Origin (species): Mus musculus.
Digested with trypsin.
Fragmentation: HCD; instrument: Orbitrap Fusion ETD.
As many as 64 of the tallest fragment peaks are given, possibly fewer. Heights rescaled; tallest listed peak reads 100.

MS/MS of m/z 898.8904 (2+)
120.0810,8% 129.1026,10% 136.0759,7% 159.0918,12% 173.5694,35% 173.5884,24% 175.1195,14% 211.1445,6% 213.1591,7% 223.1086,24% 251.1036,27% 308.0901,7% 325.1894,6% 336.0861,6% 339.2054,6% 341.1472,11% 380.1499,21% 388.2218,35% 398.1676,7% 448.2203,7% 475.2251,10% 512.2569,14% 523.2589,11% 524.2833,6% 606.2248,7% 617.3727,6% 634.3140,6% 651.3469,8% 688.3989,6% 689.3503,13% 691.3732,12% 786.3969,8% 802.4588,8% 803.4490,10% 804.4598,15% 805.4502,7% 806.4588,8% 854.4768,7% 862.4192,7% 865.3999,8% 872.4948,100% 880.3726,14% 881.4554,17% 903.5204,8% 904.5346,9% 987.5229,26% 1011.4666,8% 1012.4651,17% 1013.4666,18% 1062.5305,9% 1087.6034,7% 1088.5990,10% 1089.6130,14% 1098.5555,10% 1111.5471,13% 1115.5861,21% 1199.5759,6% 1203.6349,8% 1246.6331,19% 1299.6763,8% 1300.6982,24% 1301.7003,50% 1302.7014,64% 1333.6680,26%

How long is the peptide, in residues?
15 amino acid residues.

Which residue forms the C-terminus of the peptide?
Arginine (R)

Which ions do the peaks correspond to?
y1 +R (175.1195), y5 (617.3727), y6 +A (688.3989), y7++ +S (388.2218), y8 +P (872.4948), y9 +D (987.5229), y10 +Q (1115.5861), y11 +M (1246.6331), y12 +S (1333.6680), b2 +WC[+45.9877] (336.0861), y8-H2O (854.4768), y10-NH3 (1098.5555), a2 (308.0901), int. QDP (341.1472), immonium W (159.0918)

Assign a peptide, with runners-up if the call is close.
WC[+45.9877]QSMQDPSASLLER, 99%

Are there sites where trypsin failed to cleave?
It has none.

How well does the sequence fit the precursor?
Calculated m/z: 898.8919; error: -1.6 ppm.

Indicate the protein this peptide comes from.
Peroxisomal carnitine O-octanoyltransferase (Crot, Q9DC50), residues 465 to 479.